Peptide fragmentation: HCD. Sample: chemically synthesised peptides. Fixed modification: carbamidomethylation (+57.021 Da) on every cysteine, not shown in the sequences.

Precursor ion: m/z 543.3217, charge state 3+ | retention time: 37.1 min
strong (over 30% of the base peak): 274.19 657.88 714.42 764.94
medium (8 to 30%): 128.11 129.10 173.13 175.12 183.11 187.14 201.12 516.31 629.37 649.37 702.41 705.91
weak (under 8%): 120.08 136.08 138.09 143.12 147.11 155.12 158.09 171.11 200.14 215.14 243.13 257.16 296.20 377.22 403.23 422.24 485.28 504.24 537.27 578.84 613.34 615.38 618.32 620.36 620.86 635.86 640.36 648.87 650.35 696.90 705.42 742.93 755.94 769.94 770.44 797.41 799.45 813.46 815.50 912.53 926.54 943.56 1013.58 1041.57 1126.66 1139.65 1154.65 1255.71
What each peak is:
143.12: int. LG-CO
158.09: y1-NH3
171.11: int. LG
173.13: a2
175.12: y1
183.11: b2-H2O
187.14: int. TL-CO
201.12: b2
215.14: int. TL
243.13: int. LE
257.16: y2-NH3
274.19: y2
296.20: b3-H2O
403.23: y3
485.28: int. RQLS
516.31: y4
578.84: y10^2
615.38: y5
620.36: y11-H2O^2
620.86: y11-NH3^2
629.37: y11^2
648.87: y12-H2O^2
649.37: y12-NH3^2
657.88: y12^2
702.41: y6
705.42: y13-H2O^2
705.91: y13-NH3^2
714.42: y13^2
755.94: y14-H2O^2
764.94: y14^2
813.46: b8
815.50: y7
926.54: b9
943.56: y8
1013.58: b10
1139.65: y10-NH3
Interpretation: VTLGTGRQLSVLEVR
Posterior probability: 99%
Could also be: n/a
Molecular formula: C70H126N22O22 | Calculated monoisotopic mass: 1626.9417 Da | Error: +1.0 ppm | Bond coverage: 13 of 14 | Precursor neutral mass: 1626.943 Da | Order not fixed by the main ion series: G6-R7